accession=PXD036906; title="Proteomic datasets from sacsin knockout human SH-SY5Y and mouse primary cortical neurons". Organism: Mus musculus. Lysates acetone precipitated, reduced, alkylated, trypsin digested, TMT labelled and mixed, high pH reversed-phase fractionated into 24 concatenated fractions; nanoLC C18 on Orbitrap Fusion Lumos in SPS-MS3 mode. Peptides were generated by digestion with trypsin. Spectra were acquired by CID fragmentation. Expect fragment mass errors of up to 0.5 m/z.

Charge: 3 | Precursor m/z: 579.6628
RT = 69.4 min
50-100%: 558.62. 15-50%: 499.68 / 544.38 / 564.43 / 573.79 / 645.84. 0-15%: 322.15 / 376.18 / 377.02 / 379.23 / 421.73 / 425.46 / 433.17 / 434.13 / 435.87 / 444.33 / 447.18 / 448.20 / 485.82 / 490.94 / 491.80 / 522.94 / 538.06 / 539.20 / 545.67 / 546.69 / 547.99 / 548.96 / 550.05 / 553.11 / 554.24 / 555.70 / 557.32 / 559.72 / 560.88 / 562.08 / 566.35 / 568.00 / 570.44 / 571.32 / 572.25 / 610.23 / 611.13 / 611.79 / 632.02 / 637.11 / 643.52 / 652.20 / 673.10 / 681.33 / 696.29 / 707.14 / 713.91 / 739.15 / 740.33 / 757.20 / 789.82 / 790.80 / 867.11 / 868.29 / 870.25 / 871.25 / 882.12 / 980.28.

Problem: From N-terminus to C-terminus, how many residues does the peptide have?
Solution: 10 residues long.

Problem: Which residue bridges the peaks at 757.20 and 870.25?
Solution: The gap amounts to 113.05; the matching residue is leucine or isoleucine (L/I) at residue mass 113.08.

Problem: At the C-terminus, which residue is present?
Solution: Lysine, written K.

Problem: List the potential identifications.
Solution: (tmt)-LYHNLQEYAK(tmt)
Confidence: near certain
Next best: n/a

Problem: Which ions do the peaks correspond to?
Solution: [(376.18, "y1"), (377.02, "y1 M+1"), (379.23, "b4(2+)"), (435.87, "b5(2+)"), (447.18, "y2"), (448.20, "y2 M+1"), (499.68, "b6(2+)"), (564.43, "b7(2+)"), (573.79, "precursor-H2O(3+)"), (610.23, "y3"), (611.13, "y3 M+1"), (645.84, "b8(2+)"), (681.33, "b9(2+)"), (739.15, "y4"), (740.33, "y4 M+1"), (757.20, "b4"), (870.25, "b5"), (871.25, "b5 M+1")]